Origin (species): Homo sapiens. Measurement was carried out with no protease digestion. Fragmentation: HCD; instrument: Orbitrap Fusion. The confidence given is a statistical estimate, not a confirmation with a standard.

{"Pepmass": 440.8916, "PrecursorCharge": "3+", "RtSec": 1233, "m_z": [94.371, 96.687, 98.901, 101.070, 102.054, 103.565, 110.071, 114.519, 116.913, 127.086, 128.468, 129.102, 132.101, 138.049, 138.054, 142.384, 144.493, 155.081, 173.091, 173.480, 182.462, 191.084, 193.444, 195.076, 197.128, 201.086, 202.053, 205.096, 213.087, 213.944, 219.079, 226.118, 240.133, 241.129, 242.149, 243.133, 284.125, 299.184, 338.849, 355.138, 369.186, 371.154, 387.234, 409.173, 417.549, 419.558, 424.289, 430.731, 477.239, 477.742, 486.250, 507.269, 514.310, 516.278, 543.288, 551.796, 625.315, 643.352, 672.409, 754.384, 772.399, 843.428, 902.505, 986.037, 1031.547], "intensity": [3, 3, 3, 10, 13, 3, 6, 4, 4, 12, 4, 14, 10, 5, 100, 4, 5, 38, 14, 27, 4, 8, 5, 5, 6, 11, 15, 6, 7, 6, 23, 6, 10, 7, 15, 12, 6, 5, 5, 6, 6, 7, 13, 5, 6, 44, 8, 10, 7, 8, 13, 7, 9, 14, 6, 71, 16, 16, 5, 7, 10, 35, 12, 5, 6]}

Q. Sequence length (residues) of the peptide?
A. A total of 11 residues.

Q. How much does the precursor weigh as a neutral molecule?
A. 1319.653 Da = 3 × (m/z − 1.00728).

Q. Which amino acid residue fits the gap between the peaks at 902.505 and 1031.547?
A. The gap equals 129.042 and corresponds to glutamate (E), which has a residue mass of 129.043.

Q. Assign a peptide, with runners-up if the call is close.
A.
1. AM[Oxidation]AEETRQKQL (99%)

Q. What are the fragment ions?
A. y1 (132.10) | y5 (672.41) | y6++ (387.23) | y7 (902.51) | y8 (1031.55) | y8++ (516.28) | y9++ (551.80) | y10++ (625.32) | b2 (219.08) | y2-H2O (242.15) | y2-NH3 (243.13) | y8-H2O++ (507.27) | y9-NH3++ (543.29) | b2-CH4SO (155.08) | b3-CH4SO (226.12) | a2 (191.08) | precursor-CH4SO+++ (419.56) | internal TRQK (514.31) | immonium Q (101.07) | immonium E (102.05)

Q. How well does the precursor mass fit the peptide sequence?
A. The m/z should be 440.8907 in theory, so the error is +2.0 ppm.

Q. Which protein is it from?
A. E3 ubiquitin-protein ligase TRIM35 (TRIM35, Q9UPQ4), residues 208 to 218.

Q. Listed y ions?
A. y1, y5, y6, y7, y8, y9 and y10.